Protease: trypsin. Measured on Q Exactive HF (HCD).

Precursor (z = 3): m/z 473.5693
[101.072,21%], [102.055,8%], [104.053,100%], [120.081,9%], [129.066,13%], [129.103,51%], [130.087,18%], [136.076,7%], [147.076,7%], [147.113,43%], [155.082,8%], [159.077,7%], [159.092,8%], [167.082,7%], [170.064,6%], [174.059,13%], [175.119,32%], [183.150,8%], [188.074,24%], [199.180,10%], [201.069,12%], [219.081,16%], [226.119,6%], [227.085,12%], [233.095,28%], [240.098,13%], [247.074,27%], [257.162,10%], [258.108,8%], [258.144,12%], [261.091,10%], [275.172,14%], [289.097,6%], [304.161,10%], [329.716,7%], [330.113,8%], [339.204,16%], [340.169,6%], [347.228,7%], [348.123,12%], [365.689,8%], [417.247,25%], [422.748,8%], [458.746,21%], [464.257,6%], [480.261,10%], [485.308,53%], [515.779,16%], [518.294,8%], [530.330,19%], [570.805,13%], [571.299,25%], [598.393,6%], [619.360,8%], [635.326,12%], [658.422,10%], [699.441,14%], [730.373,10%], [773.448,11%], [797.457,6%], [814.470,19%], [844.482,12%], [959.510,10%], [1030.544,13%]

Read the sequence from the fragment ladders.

The precursor's neutral mass is 1417.686 Da, given m/z 473.5693 and charge 3+.

From a start of water plus a proton (19.018), the y ions read from the C-terminal end:
y1 175.119: +156.101 = R
y2 304.161: +129.042 = E
y3 417.247: +113.086 = L/I
y4 530.330: +113.083 = L/I
y5 658.422: +128.092 = K
y6 773.448: +115.026 = D
y7 844.482: +71.034 = A
y8 959.510: +115.028 = D
y9 1030.544: +71.034 = A
Delta mass, final y ion to intact peptide (MH+): 388.15 = residues left unassigned

Sequence with mass gaps: [388.15]ADADKLLER. L = Leu or Ile.

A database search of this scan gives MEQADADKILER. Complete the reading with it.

The gap of 388.15 is MEQ, calculated 388.142.
Total: 1417.687 Da calculated, 1417.686 Da from the precursor.

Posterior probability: 99%
Peak assignments:
m/z 101.072: imm. Q
m/z 102.055: imm. E
m/z 104.053: imm. M
m/z 175.119: y1
m/z 233.095: a2
m/z 258.108: internal ADA
m/z 261.091: b2
m/z 304.161: y2
m/z 329.716: y5^2+
m/z 417.247: y3
m/z 422.748: y7^2+
m/z 480.261: y8^2+
m/z 515.779: y9^2+
m/z 530.330: y4
m/z 570.805: y10-18^2+
m/z 571.299: y10-17^2+
m/z 635.326: y11-18^2+
m/z 658.422: y5
m/z 773.448: y6
m/z 844.482: y7
m/z 959.510: y8
m/z 1030.544: y9